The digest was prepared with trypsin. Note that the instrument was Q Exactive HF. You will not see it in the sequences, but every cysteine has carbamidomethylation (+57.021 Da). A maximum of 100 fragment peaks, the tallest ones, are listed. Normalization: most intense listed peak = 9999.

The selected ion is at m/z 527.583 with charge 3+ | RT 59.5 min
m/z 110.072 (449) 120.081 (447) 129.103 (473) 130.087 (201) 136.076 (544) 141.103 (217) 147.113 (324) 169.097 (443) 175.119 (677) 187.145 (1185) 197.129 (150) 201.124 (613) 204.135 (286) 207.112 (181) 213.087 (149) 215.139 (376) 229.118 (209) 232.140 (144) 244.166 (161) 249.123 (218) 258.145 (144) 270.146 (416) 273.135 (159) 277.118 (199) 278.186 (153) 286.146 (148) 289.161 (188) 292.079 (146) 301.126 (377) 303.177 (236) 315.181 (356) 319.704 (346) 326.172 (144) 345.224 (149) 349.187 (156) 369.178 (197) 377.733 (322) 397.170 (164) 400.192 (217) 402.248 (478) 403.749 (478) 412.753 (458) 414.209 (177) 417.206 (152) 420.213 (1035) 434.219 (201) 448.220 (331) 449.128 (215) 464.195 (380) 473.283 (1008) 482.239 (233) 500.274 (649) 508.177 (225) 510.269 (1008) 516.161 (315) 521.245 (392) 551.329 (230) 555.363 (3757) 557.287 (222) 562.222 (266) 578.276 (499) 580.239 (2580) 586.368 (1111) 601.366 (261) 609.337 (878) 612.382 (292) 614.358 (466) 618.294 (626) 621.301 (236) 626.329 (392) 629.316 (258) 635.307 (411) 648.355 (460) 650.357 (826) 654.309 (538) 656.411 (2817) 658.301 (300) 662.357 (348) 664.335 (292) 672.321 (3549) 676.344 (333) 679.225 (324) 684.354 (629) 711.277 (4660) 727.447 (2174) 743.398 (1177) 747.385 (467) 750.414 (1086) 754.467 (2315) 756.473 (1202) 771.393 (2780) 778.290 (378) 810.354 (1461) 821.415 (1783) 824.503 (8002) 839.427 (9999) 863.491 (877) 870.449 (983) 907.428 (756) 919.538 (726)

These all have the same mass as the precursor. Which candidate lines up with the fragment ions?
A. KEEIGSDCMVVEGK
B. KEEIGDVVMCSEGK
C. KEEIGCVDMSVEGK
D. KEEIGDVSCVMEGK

Which one? B, KEEIGDVVMCSEGK.

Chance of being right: 0.99
Labelled peaks: 147.11 = y1, 204.14 = y2, 420.21 = y4, 580.24 = y5, 711.28 = y6, 810.35 = y7, 258.15 = b2, 500.27 = b4, 557.29 = b5, 672.32 = b6, 771.39 = b7, 870.45 = b8, 129.10 = y1-H2O, 130.09 = y1-NH3, 562.22 = y5-H2O, 397.17 = y7-NH3(2+), 369.18 = b3-H2O, 270.15 = b5-H2O(2+), 654.31 = b6-H2O, 743.40 = a7